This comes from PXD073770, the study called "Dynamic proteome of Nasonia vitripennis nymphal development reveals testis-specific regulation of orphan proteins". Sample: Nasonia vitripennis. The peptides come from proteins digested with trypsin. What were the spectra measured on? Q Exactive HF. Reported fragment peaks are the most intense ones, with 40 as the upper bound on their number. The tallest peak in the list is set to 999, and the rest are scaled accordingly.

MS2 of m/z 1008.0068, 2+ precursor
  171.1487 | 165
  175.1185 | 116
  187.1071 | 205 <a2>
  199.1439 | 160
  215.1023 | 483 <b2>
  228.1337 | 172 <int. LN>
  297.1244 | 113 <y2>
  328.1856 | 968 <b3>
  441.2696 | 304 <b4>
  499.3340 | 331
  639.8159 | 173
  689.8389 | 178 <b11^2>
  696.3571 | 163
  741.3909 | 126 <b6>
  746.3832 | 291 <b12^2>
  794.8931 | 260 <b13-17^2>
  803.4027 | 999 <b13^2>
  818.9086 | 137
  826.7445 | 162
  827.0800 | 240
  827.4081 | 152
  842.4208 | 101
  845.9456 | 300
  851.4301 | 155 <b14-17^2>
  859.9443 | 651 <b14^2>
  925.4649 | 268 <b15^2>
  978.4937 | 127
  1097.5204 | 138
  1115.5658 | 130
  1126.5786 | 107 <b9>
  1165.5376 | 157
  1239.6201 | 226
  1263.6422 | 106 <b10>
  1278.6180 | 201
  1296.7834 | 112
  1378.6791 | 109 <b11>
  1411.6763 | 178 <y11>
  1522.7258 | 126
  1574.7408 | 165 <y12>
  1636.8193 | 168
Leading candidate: DVLIYHKQEHDLNIMF - secure, 99%
Mods: none; Error: +0.4 ppm; Backbone bonds with an ion: 12 of 15; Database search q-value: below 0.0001; Protein match: Uncharacterized protein (100118565, A0A7M6UW47); Protein positions: 668-683; Stretches of unproven order: D1-V2, K7-E9